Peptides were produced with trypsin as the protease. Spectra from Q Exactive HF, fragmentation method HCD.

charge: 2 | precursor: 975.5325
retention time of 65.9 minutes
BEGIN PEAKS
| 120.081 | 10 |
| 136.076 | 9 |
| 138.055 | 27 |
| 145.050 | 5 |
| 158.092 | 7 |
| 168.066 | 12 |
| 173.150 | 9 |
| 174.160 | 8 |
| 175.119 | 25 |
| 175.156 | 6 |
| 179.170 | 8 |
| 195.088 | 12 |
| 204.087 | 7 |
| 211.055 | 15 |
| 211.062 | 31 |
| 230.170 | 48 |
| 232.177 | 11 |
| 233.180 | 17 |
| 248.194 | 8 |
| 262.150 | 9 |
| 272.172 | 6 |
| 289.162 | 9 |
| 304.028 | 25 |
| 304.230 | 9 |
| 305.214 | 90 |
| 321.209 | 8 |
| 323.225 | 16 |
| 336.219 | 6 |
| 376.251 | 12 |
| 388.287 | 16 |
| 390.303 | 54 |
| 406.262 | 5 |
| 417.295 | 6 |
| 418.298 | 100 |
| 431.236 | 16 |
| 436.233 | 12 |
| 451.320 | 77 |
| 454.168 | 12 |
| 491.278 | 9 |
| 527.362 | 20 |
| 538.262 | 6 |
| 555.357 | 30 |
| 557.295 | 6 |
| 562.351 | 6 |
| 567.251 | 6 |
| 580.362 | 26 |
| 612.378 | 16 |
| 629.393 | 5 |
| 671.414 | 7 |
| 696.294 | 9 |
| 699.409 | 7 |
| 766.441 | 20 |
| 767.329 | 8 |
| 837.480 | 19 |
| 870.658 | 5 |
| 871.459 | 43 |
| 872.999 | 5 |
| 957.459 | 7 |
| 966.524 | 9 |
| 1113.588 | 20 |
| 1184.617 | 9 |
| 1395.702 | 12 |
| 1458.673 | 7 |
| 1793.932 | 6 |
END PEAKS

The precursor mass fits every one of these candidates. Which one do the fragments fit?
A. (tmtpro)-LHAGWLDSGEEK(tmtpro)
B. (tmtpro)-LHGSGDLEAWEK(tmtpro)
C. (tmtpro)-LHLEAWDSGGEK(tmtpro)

The answer is B.

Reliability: 99%
Ion assignments: HG internal at 195.088, intact tag at 305.214, a_1 at 390.303, b_1 at 418.298, b_6(2+) at 436.233, y_1 at 451.320, a_2 at 527.362, b_2 at 555.357, b_8(2+) at 557.295, y_2-H2O at 562.351, y_2 at 580.362, b_3 at 612.378, a_4 at 671.414, b_4 at 699.409, y_3 at 766.441, y_4 at 837.480, b_6 at 871.459, y_5 at 966.524, b_8 at 1113.588, b_9 at 1184.617, y_10 at 1395.702